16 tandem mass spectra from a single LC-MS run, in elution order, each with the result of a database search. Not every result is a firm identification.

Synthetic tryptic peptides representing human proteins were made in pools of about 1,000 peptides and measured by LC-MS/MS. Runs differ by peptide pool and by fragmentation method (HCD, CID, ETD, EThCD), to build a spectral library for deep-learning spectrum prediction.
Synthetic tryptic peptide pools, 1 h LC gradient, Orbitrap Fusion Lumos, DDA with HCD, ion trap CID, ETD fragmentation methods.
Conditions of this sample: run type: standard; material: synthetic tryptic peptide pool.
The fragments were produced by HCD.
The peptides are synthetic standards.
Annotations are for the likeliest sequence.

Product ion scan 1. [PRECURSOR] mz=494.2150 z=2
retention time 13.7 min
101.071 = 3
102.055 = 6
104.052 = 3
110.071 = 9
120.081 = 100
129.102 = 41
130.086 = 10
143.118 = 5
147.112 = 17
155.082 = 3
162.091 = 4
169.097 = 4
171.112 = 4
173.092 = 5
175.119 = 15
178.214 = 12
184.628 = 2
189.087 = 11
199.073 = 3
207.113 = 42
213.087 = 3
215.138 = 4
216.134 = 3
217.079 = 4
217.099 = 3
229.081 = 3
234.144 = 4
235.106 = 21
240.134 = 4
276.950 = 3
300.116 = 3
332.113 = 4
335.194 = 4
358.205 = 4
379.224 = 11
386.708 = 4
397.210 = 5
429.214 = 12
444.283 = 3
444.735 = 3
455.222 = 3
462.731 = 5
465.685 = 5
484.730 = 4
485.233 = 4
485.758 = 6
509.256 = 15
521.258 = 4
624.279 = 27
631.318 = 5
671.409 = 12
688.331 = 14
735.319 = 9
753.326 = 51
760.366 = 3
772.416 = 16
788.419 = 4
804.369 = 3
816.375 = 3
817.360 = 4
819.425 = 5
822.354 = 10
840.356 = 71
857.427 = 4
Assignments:
imm(E)	102.055
imm(F)	120.081
y1-H2O	129.102
y1-NH3	130.086
y1	147.112
internal ST	189.087
internal SE-H2O	199.073
a2	207.113
y2-H2O	216.134
internal SE	217.079
b2-H2O	217.099
y2	234.144
b2	235.106
internal SED	332.113
y3	335.194
y5	509.256
y6	624.279
y7-H2O	735.319
y7	753.326
y8-H2O	822.354
y8	840.356
Putative IDs:
1) FSEDSSTSK 95%
Precursor error: -3.9 ppm | Bond coverage: 7 of 8 | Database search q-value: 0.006 | Measured neutral mass: 986.415 Da

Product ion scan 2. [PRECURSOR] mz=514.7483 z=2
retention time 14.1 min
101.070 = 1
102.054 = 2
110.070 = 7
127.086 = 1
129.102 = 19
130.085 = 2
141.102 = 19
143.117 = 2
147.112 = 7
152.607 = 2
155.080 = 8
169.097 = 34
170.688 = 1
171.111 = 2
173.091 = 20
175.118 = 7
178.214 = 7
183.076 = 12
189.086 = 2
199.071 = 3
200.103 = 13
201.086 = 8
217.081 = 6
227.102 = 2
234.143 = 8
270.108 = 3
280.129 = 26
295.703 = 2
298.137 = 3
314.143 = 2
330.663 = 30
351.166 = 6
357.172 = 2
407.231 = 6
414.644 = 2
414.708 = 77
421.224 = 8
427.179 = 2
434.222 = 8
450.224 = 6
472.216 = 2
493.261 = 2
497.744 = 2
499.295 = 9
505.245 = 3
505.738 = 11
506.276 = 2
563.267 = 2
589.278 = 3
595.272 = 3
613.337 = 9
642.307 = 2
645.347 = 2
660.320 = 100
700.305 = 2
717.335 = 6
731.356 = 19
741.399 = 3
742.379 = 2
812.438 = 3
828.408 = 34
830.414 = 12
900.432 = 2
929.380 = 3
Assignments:
a1	102.054
y1-H2O	129.102
y1-NH3	130.085
internal AP-CO	141.102
y1	147.112
internal AP	169.097
a2	173.091
b2-H2O	183.076
internal ES-CO	189.086
internal ES-H2O	199.071
b2	201.086
internal ES	217.081
internal PE	227.102
y2	234.143
b3-H2O	280.129
b3	298.137
y6²⁺	330.663
b4-H2O	351.166
y7-H2O²⁺	357.172
y8²⁺	414.708
internal PEAE	427.179
y4	434.222
y9²⁺	450.224
parent-H2O²⁺	505.738
y5	563.267
b6	595.272
y6-H2O	642.307
y6	660.320
y7	731.356
y8	828.408
Putative IDs:
1) EAPAPEAESK 99%
Precursor error: -0.2 ppm | Bond coverage: 8 of 9 | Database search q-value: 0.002 | Measured neutral mass: 1027.482 Da

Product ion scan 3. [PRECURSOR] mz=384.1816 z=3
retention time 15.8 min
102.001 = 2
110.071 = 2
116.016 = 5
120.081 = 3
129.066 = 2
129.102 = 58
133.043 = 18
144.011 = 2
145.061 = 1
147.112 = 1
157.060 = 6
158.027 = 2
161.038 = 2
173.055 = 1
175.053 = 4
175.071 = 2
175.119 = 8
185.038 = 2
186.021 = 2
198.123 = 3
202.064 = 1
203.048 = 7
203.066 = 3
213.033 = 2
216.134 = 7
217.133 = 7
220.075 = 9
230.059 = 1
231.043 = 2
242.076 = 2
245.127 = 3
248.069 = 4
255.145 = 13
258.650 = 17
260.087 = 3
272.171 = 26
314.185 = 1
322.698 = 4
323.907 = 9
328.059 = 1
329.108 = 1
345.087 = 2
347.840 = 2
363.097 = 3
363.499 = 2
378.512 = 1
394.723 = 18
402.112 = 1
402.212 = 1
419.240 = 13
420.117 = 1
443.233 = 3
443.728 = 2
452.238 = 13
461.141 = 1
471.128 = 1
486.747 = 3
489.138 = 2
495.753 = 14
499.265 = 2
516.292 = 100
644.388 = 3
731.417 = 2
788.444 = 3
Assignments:
imm(F)	120.081
a1	133.043
internal GS	145.061
internal DG	173.055
internal SD-CO	175.071
y1	175.119
internal SK-H2O	198.123
internal SD	203.066
internal SK	216.134
internal PF-CO	217.133
a2	220.075
b2-H2O	230.059
internal SDG-H2O	242.076
internal PF	245.127
b2	248.069
y2-NH3	255.145
y4²⁺	258.650
internal SDG	260.087
y2	272.171
y5-NH3²⁺	314.185
y5²⁺	322.698
b3-H2O	345.087
b3	363.097
y7²⁺	394.723
b4-H2O	402.112
y3-NH3	402.212
y3	419.240
b4	420.117
y8-H2O²⁺	443.233
y8-NH3²⁺	443.728
y8²⁺	452.238
y9-H2O²⁺	486.747
b5-H2O	489.138
y9²⁺	495.753
y4-NH3	499.265
y4	516.292
y5	644.388
y6	731.417
y7	788.444
Putative IDs:
1) C(+57.02)SDGSKPFPR 99%
Precursor error: -0.6 ppm | Bond coverage: 9 of 9 | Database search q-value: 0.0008 | Measured neutral mass: 1149.523 Da

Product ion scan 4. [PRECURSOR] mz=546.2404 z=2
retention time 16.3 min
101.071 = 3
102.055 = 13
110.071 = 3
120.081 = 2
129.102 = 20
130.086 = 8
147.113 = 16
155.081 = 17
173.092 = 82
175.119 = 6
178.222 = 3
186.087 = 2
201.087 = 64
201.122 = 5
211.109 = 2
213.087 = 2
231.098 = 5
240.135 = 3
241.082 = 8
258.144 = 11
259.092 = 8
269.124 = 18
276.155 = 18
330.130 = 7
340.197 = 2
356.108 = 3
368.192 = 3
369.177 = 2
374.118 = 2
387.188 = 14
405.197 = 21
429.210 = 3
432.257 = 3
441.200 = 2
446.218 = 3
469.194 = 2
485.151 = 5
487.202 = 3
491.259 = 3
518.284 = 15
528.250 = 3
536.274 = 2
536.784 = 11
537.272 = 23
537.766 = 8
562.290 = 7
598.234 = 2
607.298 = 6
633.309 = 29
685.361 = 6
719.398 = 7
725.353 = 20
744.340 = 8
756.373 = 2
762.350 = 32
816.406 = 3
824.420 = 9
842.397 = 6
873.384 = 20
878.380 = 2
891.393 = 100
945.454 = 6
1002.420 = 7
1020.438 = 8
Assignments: -
Putative IDs: unassigned
Measured neutral mass: 1090.466 Da

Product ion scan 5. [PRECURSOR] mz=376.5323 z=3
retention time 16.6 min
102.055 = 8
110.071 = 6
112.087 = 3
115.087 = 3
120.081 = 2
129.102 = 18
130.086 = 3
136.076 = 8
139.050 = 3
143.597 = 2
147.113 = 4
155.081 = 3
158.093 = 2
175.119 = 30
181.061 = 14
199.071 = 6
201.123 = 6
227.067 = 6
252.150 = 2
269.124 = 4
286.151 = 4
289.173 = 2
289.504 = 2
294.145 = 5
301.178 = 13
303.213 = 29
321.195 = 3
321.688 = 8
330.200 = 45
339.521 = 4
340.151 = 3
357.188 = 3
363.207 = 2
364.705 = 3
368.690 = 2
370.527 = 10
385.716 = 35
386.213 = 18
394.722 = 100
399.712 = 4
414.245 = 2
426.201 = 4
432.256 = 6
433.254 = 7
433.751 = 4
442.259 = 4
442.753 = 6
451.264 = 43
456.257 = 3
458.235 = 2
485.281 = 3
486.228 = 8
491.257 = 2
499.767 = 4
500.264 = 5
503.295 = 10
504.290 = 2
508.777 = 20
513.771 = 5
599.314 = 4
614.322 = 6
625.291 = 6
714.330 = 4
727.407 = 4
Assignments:
imm(E)	102.055
imm(R-NH3)	112.087
y2-NH3²⁺	143.597
y1-NH3	158.093
y1	175.119
a2	199.071
b2	227.067
y4²⁺	252.150
internal ER	286.151
y7³⁺	301.178
y2	303.213
y5-H2O²⁺	321.195
y5-NH3²⁺	321.688
y5²⁺	330.200
y8³⁺	339.521
b3	340.151
internal ERA	357.188
parent-H2O³⁺	370.527
y6-H2O²⁺	385.716
y6-NH3²⁺	386.213
y6²⁺	394.722
y3-H2O	414.245
y3	432.256
y7-H2O²⁺	442.259
y7-NH3²⁺	442.753
y7²⁺	451.264
y4-H2O	485.281
internal ERAE	486.228
y8-H2O²⁺	499.767
y8-NH3²⁺	500.264
y4	503.295
y4 iso1	504.290
y8²⁺	508.777
b5	625.291
Putative IDs:
1) (-17.03)-QDLERAEKR 99%
Precursor error: +1.8 ppm | Bond coverage: 8 of 8 | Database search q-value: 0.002 | Measured neutral mass: 1126.575 Da

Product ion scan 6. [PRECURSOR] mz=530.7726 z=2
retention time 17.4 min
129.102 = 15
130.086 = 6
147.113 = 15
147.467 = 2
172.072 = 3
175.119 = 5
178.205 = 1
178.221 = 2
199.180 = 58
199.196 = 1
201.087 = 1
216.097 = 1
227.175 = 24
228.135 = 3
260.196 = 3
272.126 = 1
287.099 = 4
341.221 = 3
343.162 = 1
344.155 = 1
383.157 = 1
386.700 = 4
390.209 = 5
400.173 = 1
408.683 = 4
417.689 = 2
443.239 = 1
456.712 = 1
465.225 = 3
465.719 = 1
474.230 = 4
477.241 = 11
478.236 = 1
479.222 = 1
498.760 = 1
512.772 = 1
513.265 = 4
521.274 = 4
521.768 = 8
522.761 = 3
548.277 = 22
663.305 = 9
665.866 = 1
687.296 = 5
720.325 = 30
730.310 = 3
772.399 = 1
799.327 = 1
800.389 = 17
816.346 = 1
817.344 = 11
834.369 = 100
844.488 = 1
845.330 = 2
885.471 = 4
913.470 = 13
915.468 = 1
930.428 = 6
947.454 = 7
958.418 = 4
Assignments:
internal NG	172.072
y1	175.119
a2	199.180
internal TN	216.097
b2	227.175
internal LN	228.135
internal NGD	287.099
b3	341.221
y3	390.209
y8-H2O²⁺	408.683
y8²⁺	417.689
y9-H2O²⁺	465.225
y9-NH3²⁺	465.719
y9²⁺	474.230
y4	477.241
y4 iso1	478.236
b5	513.265
parent-H2O²⁺	521.768
y5	548.277
y6	663.305
y7	720.325
y8-NH3	817.344
y8	834.369
y9-NH3	930.428
y9	947.454
Putative IDs:
1) LLNGDASTNR 99%
Precursor error: -0.2 ppm | Bond coverage: 8 of 9 | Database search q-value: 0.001 | Measured neutral mass: 1059.531 Da

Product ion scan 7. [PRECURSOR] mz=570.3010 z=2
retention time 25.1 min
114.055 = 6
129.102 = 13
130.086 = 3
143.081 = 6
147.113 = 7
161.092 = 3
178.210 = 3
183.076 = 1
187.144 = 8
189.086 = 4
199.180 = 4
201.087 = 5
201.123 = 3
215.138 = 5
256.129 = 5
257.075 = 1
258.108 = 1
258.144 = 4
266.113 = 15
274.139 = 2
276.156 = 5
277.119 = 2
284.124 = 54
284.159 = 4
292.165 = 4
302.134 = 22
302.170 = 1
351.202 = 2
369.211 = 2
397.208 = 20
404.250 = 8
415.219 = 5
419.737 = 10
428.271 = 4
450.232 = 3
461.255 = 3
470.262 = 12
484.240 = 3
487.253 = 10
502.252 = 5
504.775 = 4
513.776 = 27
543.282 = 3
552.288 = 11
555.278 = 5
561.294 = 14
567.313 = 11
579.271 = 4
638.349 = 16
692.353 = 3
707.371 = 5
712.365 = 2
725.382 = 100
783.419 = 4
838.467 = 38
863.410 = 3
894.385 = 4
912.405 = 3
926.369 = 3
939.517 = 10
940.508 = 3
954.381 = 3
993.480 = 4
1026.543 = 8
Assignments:
b1	114.055
y1-H2O	129.102
y1-NH3	130.086
y1	147.113
internal ST-CO	161.092
b2-H2O	183.076
internal TI-CO	187.144
internal ST	189.086
b2	201.087
internal IS	201.123
internal TI	215.138
y2-H2O	258.144
a3	274.139
y2	276.156
b3-H2O	284.124
internal STI-H2O	284.159
internal YK	292.165
b3	302.134
internal STI	302.170
b4-H2O	397.208
y3	404.250
b4	415.219
y7²⁺	419.737
internal SAYK	450.232
y8-H2O²⁺	461.255
y8²⁺	470.262
b5-H2O	484.240
b5	502.252
y9-H2O²⁺	504.775
y9²⁺	513.776
b6-H2O	555.278
parent-H2O²⁺	561.294
y4	567.313
y5	638.349
y6-H2O	707.371
y6	725.382
y7	838.467
y8	939.517
y8 iso1	940.508
b9	993.480
y9	1026.543
Putative IDs:
1) (+42.01)-ASTISAYKEK 99%
Precursor error: +0.4 ppm | Bond coverage: 9 of 9 | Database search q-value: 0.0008 | Measured neutral mass: 1138.587 Da

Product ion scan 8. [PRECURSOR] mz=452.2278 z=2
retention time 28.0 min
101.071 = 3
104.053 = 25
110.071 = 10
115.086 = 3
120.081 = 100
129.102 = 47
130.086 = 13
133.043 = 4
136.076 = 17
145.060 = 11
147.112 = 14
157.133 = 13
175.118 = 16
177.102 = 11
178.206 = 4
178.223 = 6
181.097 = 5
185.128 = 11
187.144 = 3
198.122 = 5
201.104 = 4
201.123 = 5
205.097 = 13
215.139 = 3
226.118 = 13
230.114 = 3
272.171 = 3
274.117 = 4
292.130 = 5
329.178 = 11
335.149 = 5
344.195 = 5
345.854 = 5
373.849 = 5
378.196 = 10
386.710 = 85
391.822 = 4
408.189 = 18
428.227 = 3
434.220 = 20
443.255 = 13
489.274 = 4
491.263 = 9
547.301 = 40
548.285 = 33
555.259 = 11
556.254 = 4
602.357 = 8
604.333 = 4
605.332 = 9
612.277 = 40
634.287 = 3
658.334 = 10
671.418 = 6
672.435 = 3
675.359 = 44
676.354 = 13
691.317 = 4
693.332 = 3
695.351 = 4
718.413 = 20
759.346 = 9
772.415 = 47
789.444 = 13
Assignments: -
Putative IDs: none found
Measured neutral mass: 902.441 Da

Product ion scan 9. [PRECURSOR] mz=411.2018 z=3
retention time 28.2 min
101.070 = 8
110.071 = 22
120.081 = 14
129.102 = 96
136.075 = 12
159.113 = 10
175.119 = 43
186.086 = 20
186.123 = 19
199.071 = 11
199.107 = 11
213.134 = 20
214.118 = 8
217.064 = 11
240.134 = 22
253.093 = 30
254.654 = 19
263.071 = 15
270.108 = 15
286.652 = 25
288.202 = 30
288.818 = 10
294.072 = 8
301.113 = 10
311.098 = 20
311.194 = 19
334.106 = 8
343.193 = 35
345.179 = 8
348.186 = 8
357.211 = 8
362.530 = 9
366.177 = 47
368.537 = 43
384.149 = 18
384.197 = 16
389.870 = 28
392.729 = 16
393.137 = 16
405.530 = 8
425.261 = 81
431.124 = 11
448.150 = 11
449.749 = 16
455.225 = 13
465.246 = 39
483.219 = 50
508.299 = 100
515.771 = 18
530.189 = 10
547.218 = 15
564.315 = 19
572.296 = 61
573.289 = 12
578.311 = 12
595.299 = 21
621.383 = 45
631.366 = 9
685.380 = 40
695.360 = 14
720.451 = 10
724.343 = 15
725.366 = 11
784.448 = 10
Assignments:
imm(H)	110.071
y1	175.119
b2-CH4SO	199.071
y3²⁺	213.134
y4-CH4SO²⁺	254.654
b2	263.071
b3-CH4SO	270.108
y4²⁺	286.652
y2	288.202
internal DAN	301.113
y5-CH4SO²⁺	311.194
b3	334.106
y5²⁺	343.193
b4-CH4SO	384.149
parent-CH4SO³⁺	389.870
y6²⁺	392.729
parent-NH3³⁺	405.530
y3	425.261
b4-NH3	431.124
b4	448.150
y7²⁺	449.749
b5-CH4SO	483.219
y4-CH4SO	508.299
b5-NH3	530.189
b5	547.218
y4	572.296
y5-CH4SO	621.383
y5	685.380
y6-CH4SO	720.451
y6	784.448
Putative IDs:
1) M(+15.99)DANVLM(+15.99)HLR 99%
Precursor error: -1.1 ppm | Bond coverage: 8 of 9 | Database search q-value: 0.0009 | Measured neutral mass: 1230.584 Da

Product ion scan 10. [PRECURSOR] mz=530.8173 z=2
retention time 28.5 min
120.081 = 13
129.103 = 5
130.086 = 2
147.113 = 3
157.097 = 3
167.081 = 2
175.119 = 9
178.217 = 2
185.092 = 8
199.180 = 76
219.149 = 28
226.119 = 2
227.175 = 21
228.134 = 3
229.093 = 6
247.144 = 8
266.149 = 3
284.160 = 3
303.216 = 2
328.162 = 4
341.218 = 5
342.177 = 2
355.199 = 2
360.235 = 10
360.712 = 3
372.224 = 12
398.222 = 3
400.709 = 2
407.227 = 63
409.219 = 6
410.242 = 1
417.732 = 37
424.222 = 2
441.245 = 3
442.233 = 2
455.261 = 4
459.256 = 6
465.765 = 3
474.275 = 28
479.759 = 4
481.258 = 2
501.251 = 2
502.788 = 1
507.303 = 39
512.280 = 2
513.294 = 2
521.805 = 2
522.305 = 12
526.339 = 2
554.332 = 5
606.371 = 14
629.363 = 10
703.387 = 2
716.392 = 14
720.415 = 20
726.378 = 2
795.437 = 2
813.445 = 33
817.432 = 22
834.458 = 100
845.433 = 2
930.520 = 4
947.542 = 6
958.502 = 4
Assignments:
imm(F)	120.081
y1	175.119
a2	199.180
b2	227.175
internal IN	228.134
internal NN	229.093
y2	303.216
internal NNV	328.162
b3	341.218
internal INN	342.177
y3	360.235
y6²⁺	360.712
y7-NH3²⁺	409.219
y7²⁺	417.732
internal INNV	441.245
b4	455.261
y8-NH3²⁺	465.765
y8²⁺	474.275
y4	507.303
parent-NH3²⁺	522.305
a5	526.339
b5	554.332
y5	606.371
y6-NH3	703.387
y6	720.415
y7-NH3	817.432
y7	834.458
y8-NH3	930.520
y8	947.542
Putative IDs:
1) LINNVFGKR 99%
Precursor error: +1.1 ppm | Bond coverage: 8 of 8 | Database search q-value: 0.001 | Measured neutral mass: 1059.620 Da
Probable co-eluting peptide: VFPSVASPQK (2+), giving y1 147.113, b2 247.144, y3 372.224, y4 459.256, y6 629.363, y7 716.392, y8 813.445

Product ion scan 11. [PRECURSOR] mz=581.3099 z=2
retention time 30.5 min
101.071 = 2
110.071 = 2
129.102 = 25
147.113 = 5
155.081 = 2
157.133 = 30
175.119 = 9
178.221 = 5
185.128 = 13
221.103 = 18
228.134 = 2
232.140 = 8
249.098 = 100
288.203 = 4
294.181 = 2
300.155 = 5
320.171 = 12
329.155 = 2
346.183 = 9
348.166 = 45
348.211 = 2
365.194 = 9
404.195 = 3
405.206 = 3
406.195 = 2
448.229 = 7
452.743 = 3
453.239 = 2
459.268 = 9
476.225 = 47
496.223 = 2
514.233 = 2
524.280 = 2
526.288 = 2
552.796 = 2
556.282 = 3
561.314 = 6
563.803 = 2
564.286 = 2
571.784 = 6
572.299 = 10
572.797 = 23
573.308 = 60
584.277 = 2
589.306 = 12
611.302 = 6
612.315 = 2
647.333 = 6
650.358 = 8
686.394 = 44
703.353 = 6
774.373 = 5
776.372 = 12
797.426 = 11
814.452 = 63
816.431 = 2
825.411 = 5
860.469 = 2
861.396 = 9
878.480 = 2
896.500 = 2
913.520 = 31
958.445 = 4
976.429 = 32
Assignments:
imm(Q)	101.071
imm(H)	110.071
y1	175.119
a2	221.103
internal VQ	228.134
y2	232.140
b2	249.098
a3	320.171
y3-NH3	329.155
y3	346.183
b3	348.166
internal HVQ	365.194
a4	448.229
y4	459.268
b4	476.225
y5-NH3	556.282
a5	561.314
parent-H2O²⁺	572.299
parent-NH3²⁺	572.797
y5	573.308
b5	589.306
y6	686.394
b6	703.353
y7-NH3	797.426
y7	814.452
b7	816.431
y8-NH3	896.500
y8	913.520
Putative IDs:
1) (-17.03)-QHVQINLNGR 99%
Precursor error: +0.2 ppm | Bond coverage: 8 of 9 | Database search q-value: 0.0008 | Measured neutral mass: 1160.605 Da

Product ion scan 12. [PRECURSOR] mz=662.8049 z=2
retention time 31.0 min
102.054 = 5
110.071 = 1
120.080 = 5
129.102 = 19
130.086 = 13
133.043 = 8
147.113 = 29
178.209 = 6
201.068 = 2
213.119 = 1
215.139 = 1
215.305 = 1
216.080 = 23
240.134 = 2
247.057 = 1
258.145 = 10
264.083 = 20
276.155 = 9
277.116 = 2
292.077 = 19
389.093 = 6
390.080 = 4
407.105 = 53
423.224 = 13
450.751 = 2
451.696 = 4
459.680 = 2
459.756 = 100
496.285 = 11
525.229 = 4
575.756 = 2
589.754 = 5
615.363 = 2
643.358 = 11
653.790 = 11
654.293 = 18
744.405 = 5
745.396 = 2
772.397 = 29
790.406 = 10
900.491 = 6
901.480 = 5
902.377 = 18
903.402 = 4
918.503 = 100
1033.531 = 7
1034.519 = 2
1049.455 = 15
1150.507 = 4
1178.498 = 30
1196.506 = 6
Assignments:
imm(E)	102.054
imm(F)	120.080
y1-H2O	129.102
y1-NH3	130.086
a1	133.043
y1	147.113
y2-H2O	258.145
a2	264.083
y2	276.155
internal EF	277.116
b2	292.077
b3-H2O	389.093
b3	407.105
y3	423.224
y7-H2O²⁺	450.751
b7²⁺	451.696
y7²⁺	459.756
internal PRLE	496.285
b8²⁺	525.229
b9²⁺	589.754
internal PRLEF	643.358
parent-NH3²⁺	654.293
internal PRLEFE	772.397
y7-H2O	900.491
y7-NH3	901.480
b7	902.377
y7	918.503
y8	1033.531
y8 iso1	1034.519
b8	1049.455
a9	1150.507
b9	1178.498
Putative IDs:
1) C(+57.02)MDPRLEFEK 99%
Precursor error: +0.1 ppm | Bond coverage: 5 of 9 | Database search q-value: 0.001 | Measured neutral mass: 1323.595 Da

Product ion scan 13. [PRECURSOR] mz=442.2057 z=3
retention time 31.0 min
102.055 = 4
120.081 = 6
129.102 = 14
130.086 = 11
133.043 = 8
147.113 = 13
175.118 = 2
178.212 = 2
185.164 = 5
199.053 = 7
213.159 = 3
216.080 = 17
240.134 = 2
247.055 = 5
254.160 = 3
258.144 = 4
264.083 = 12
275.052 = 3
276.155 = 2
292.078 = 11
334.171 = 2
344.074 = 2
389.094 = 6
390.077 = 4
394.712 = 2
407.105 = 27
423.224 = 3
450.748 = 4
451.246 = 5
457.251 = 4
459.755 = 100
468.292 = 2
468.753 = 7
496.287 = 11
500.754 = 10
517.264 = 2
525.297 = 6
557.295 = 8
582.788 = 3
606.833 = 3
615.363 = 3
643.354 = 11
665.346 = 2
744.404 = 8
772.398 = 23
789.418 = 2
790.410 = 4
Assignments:
imm(E)	102.055
imm(F)	120.081
y1-H2O	129.102
y1-NH3	130.086
a1	133.043
y1	147.113
internal PR	254.160
y2-H2O	258.144
a2	264.083
y2	276.155
b2	292.078
b3-H2O	389.094
b3	407.105
y3	423.224
y7-H2O²⁺	450.748
y7-NH3²⁺	451.246
y7²⁺	459.755
internal PRLE	496.287
y8²⁺	517.264
y9²⁺	582.788
internal PRLEF	643.354
y5	665.346
internal PRLEFE	772.398
Putative IDs:
1) C(+57.02)MDPRLEFEK 99%
Precursor error: +0.1 ppm | Bond coverage: 7 of 9 | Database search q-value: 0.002 | Measured neutral mass: 1323.595 Da

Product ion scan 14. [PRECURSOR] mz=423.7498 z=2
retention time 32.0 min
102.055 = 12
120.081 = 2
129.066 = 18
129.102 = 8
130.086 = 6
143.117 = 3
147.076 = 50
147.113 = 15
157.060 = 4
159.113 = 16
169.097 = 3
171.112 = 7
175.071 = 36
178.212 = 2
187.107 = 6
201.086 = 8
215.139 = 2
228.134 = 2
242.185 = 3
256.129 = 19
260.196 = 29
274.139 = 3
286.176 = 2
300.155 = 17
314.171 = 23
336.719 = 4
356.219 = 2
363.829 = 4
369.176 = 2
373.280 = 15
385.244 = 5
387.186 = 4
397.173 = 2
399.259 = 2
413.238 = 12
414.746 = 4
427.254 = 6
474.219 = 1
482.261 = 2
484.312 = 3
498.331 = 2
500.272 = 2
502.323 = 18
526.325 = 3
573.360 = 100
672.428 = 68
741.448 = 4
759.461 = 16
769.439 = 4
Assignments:
imm(E)	102.055
y1-H2O	129.102
y1-NH3	130.086
internal VA-CO	143.117
a2	147.076
y1	147.113
b2-H2O	157.060
internal SV-CO	159.113
internal SV-H2O	169.097
internal VA	171.112
b2	175.071
internal SV	187.107
internal AE	201.086
y2-H2O	242.185
b3-H2O	256.129
y2	260.196
b3	274.139
internal VAE	300.155
internal AEI	314.171
y6²⁺	336.719
internal EIL	356.219
y3	373.280
internal SVAE	387.186
internal VAEI	413.238
parent-H2O²⁺	414.746
internal AEIL	427.254
b5	474.219
y4-H2O	484.312
y4	502.323
y5	573.360
y6	672.428
y7-H2O	741.448
y7	759.461
Putative IDs:
1) SSVAEILK 99%
Precursor error: -0.9 ppm | Bond coverage: 7 of 7 | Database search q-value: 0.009 | Measured neutral mass: 845.485 Da

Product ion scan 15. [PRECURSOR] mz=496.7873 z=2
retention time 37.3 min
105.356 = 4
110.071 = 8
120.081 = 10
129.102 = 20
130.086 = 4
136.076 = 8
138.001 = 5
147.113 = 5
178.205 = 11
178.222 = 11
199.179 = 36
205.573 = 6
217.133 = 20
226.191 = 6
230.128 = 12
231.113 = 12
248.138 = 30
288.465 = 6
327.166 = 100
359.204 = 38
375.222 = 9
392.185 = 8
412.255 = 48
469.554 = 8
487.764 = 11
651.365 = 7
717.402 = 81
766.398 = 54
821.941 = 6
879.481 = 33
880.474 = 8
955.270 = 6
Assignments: -
Putative IDs: unknown
Measured neutral mass: 991.560 Da

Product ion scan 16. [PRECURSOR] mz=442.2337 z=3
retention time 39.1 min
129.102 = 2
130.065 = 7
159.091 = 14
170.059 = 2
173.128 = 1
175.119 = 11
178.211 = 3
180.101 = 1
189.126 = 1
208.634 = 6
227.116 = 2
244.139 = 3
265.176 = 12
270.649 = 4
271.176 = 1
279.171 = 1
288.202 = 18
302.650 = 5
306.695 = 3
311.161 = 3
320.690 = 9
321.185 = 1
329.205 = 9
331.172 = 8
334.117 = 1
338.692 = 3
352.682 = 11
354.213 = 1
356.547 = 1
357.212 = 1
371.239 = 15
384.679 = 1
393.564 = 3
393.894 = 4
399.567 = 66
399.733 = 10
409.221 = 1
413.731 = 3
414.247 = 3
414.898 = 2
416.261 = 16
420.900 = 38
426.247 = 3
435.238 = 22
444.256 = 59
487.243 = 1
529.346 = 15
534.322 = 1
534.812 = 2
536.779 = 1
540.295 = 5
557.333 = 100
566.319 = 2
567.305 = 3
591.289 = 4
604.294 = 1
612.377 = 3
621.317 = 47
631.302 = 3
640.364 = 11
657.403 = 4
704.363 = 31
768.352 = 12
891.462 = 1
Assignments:
imm(W)	159.091
y1	175.119
b2-NH3	227.116
b2	244.139
y2-NH3	271.176
b5²⁺	279.171
y2	288.202
y4-NH3²⁺	302.650
y4²⁺	311.161
b3	331.172
internal M(+15.99)W	334.117
y5-CH4SO²⁺	352.682
y3-CH4SO	371.239
y5²⁺	384.679
a4	416.261
parent-CH4SO³⁺	420.900
b4-H2O	426.247
y3	435.238
b4	444.256
y4-NH3	604.294
y4	621.317
y5-CH4SO	704.363
y5	768.352
Putative IDs:
1) SRSLLM(+15.99)WM(+15.99)LR 99%
Precursor error: +0.1 ppm | Bond coverage: 8 of 9 | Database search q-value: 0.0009 | Measured neutral mass: 1323.679 Da